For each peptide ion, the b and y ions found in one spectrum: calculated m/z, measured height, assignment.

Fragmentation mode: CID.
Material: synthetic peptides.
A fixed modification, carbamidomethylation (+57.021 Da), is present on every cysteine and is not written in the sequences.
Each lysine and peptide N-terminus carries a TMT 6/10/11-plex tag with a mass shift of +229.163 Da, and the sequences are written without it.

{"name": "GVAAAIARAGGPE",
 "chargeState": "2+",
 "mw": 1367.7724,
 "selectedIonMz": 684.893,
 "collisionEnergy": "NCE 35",
 "mz_values": [245.113, 287.192, 302.135, 359.156, 385.711, 386.260, 430.193, 456.749, 457.297, 470.301, 492.267, 505.819, 528.334, 534.330, 541.801, 562.841, 586.294, 599.371, 611.367, 657.331, 712.456, 770.416, 783.493, 841.453, 912.490, 939.594, 983.527, 1010.631, 1067.652, 1082.595, 1124.674],
 "intensity_values": [270, 370, 90, 100, 30, 559, 100, 100, 509, 390, 40, 110, 519, 220, 20, 360, 130, 799, 569, 370, 490, 310, 320, 490, 659, 130, 999, 20, 40, 190, 50],
 "ion": ["y2", "b1", "y3", "y4", "y8 2+", "b2", "y5", "y10 2+", "b3", "b8 2+", "y11 2+", "b9 2+", "b4", "b10 2+", "y12 2+", "b11 2+", "y6", "b5", "b12 2+", "y7", "b6", "y8", "b7", "y9", "y10", "b8", "y11", "b9", "b10", "y12", "b11"]}

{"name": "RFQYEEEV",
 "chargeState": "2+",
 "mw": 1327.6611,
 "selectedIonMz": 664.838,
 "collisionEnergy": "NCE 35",
 "mz_values": [247.129, 376.171, 386.271, 412.734, 477.256, 505.214, 533.340, 541.777, 606.298, 796.336, 824.462, 943.404, 953.504, 1082.547, 1211.589],
 "intensity_values": [10, 10, 50, 40, 440, 30, 70, 500, 999, 20, 40, 10, 80, 100, 30],
 "ion": ["y2", "y3", "b1", "b4 2+", "b5 2+", "y4", "b2", "b6 2+", "b7 2+", "y6", "b4", "y7", "b5", "b6", "b7"]}

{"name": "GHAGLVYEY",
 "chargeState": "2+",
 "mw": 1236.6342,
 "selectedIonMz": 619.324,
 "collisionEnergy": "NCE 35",
 "mz_values": [276.658, 311.124, 333.200, 382.734, 424.251, 464.266, 474.187, 495.288, 528.787, 552.309, 573.255, 665.393, 764.462, 814.398, 927.525],
 "intensity_values": [20, 20, 100, 290, 30, 230, 90, 20, 999, 20, 20, 110, 340, 10, 110],
 "ion": ["b4 2+", "y2", "b5 2+", "b6 2+", "b2", "b7 2+", "y3", "b3", "b8 2+", "b4", "y4", "b5", "b6", "y7", "b7"]}

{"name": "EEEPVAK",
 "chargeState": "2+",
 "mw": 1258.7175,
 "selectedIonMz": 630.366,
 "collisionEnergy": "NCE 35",
 "mz_values": [359.213, 376.276, 386.742, 447.313, 451.263, 488.255, 546.381, 617.298, 643.434, 714.351, 772.477, 813.419, 884.456, 901.519],
 "intensity_values": [230, 270, 20, 300, 40, 500, 60, 859, 999, 50, 280, 230, 170, 200],
 "ion": ["b1", "y1", "y5 2+", "y2", "y6 2+", "b2", "y3", "b3", "y4", "b4", "y5", "b5", "b6", "y6"]}

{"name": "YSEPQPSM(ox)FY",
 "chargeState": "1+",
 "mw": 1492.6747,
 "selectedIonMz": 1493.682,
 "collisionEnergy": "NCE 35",
 "mz_values": [480.266, 563.217, 609.308, 660.270, 706.361, 788.328, 834.419, 885.381, 931.472, 1014.424, 1018.504, 1101.456, 1165.540, 1312.608],
 "intensity_values": [70, 10, 480, 270, 70, 10, 999, 549, 30, 20, 210, 280, 180, 410],
 "ion": ["b2", "y4", "b3", "y5", "b4", "y6", "b5", "y7", "b6", "y8", "b7", "y9", "b8", "b9"]}

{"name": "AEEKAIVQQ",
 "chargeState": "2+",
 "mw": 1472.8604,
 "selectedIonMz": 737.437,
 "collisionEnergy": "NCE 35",
 "mz_values": [275.135, 301.207, 374.203, 430.250, 458.779, 494.297, 550.839, 558.325, 559.292, 600.374, 664.403, 915.582, 916.550, 987.588, 1044.625, 1100.672, 1173.668, 1199.740, 1327.799],
 "intensity_values": [10, 20, 10, 50, 60, 200, 490, 10, 70, 320, 999, 50, 50, 40, 50, 110, 30, 110, 20],
 "ion": ["y2", "b1", "y3", "b2", "b4 2+", "b5 2+", "b6 2+", "y5", "b3", "b7 2+", "b8 2+", "y6", "b4", "b5", "y7", "b6", "y8", "b7", "b8"]}

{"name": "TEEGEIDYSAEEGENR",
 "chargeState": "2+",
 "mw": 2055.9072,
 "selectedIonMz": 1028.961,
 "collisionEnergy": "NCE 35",
 "mz_values": [289.162, 331.218, 460.260, 475.226, 589.303, 604.269, 646.325, 733.311, 734.813, 775.367, 804.348, 888.451, 891.380, 1003.478, 1054.444, 1166.542, 1169.471, 1253.573, 1282.555, 1324.611, 1411.597, 1453.653, 1468.619, 1582.696, 1597.661, 1639.717, 1726.704, 1768.760, 1882.803],
 "intensity_values": [20, 30, 120, 160, 140, 160, 60, 30, 20, 280, 80, 130, 80, 999, 849, 100, 160, 50, 120, 50, 30, 140, 160, 130, 60, 20, 40, 80, 30],
 "ion": ["y2", "b1", "b2", "y4", "b3", "y5", "b4", "y6", "y13 2+", "b5", "y7", "b6", "y8", "b7", "y9", "b8", "y10", "b9", "y11", "b10", "y12", "b11", "y13", "b12", "y14", "b13", "y15", "b14", "b15"]}

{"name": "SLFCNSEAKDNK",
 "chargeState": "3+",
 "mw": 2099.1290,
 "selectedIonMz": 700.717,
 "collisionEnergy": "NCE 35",
 "mz_values": [317.202, 376.276, 430.286, 481.805, 490.319, 517.324, 577.355, 581.845, 605.346, 625.361, 682.383, 737.385, 748.403, 762.398, 805.916, 835.932, 851.428, 862.938, 892.474, 938.460, 962.604, 1033.641, 1067.503, 1138.540, 1162.683],
 "intensity_values": [84, 127, 70, 70, 549, 338, 98, 56, 113, 70, 211, 28, 197, 127, 999, 310, 42, 141, 169, 42, 169, 28, 141, 14, 14],
 "ion": ["b1", "y1", "b2", "y4 2+", "y2", "y5 2+", "b3", "y6 2+", "y3", "y7 2+", "y8 2+", "b4", "b9 2+", "y9 2+", "b10 2+", "y10 2+", "b5", "b11 2+", "y11 2+", "b6", "y4", "y5", "b7", "b8", "y6"]}

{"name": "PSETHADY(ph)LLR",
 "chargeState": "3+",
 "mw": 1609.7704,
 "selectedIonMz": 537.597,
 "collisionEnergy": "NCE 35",
 "mz_values": [175.119, 288.203, 322.662, 380.175, 391.206, 401.287, 414.255, 415.694, 426.724, 484.223, 543.298, 599.269, 605.753, 642.785, 644.345, 662.295, 718.837, 759.344, 781.404, 830.381, 967.468, 1068.487],
 "intensity_values": [90, 50, 30, 10, 340, 60, 100, 190, 270, 809, 250, 50, 200, 30, 410, 260, 120, 529, 60, 999, 50, 30],
 "ion": ["y1", "y2", "y4 2+", "y5 2+", "b5 2+", "y3", "b2", "y6 2+", "b6 2+", "y7 2+", "b3", "y9 2+", "b8 2+", "y10 2+", "b4", "b9 2+", "b10 2+", "y5", "b5", "y6", "b7", "y8"]}

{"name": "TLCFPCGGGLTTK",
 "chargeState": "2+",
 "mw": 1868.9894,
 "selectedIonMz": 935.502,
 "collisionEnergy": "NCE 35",
 "mz_values": [331.218, 376.276, 444.302, 477.323, 560.305, 578.371, 604.333, 633.839, 691.455, 748.477, 751.401, 770.397, 805.498, 848.454, 862.520, 1008.484, 1022.550, 1065.506, 1119.603, 1122.527, 1179.549, 1266.671, 1292.633, 1393.681, 1426.702, 1494.728, 1539.786],
 "intensity_values": [100, 120, 160, 110, 60, 150, 470, 20, 40, 70, 549, 10, 70, 20, 150, 60, 70, 50, 999, 50, 50, 260, 90, 60, 200, 50, 100],
 "ion": ["b1", "y1", "b2", "y2", "y9 2+", "y3", "b3", "y10 2+", "y4", "y5", "b4", "y12 2+", "y6", "b5", "y7", "b6", "y8", "b7", "y9", "b8", "b9", "y10", "b10", "b11", "y11", "b12", "y12"]}

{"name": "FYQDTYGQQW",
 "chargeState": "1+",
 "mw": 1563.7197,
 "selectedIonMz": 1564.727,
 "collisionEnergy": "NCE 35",
 "mz_values": [540.302, 668.361, 782.347, 783.387, 884.435, 1047.499, 1104.520, 1188.496, 1232.578, 1360.637],
 "intensity_values": [70, 150, 20, 769, 270, 430, 250, 40, 709, 999],
 "ion": ["b2", "b3", "y6", "b4", "b5", "b6", "b7", "y9", "b8", "b9"]}

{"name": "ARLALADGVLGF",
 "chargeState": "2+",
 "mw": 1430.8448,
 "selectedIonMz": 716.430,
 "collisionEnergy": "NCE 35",
 "mz_values": [336.192, 413.279, 435.260, 457.308, 470.793, 492.282, 499.303, 548.837, 605.379, 633.890, 641.430, 754.514, 825.551, 940.578, 997.599, 1096.668, 1209.752, 1266.773],
 "intensity_values": [20, 30, 40, 10, 999, 10, 190, 529, 400, 430, 20, 30, 40, 100, 70, 190, 30, 10],
 "ion": ["y3", "b6 2+", "y4", "b2", "b7 2+", "y5", "b8 2+", "b9 2+", "b10 2+", "b11 2+", "b4", "b5", "b6", "b7", "b8", "b9", "b10", "b11"]}

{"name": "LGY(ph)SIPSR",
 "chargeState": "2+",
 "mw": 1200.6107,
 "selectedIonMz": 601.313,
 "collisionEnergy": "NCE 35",
 "mz_values": [175.119, 262.151, 343.254, 359.204, 400.276, 472.288, 559.320, 643.305, 730.337, 802.349, 843.422, 859.371, 940.474, 1027.506],
 "intensity_values": [50, 40, 180, 809, 60, 50, 90, 60, 120, 50, 999, 320, 30, 90],
 "ion": ["y1", "y2", "b1", "y3", "b2", "y4", "y5", "b3", "b4", "y6", "b5", "y7", "b6", "b7"]}